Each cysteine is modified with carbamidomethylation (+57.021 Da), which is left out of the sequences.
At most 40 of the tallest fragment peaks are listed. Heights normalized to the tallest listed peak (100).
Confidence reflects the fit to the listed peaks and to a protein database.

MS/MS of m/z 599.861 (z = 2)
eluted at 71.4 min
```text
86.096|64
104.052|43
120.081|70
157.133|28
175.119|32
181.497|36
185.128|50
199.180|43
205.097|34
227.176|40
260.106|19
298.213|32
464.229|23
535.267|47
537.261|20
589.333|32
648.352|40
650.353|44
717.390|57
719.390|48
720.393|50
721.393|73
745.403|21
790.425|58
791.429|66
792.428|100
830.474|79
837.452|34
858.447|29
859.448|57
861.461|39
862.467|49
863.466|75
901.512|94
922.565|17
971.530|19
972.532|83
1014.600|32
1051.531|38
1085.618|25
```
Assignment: LALALQEATLR
Reliability: 0.99
PTMs: none
Intensity explained: 27%
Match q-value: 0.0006
Source protein: G protein gamma domain-containing protein (TGME49_252880, S8FDT0)
Residues: 1087-1097
Assignments: L/I immonium = 86.096, a2 = 157.133, y1 = 175.119, b2 = 185.128, b3 = 298.213, y5 = 589.333, y6 = 717.390, y7 = 830.474, y8 = 901.512, y9 = 1014.600

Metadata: Sample source (organism): Toxoplasma gondii ME49. Sample details: strain: ME49; extract: in-gel tryptic digest. Proteolytic enzyme: trypsin. Source instrument: Orbitrap Eclipse.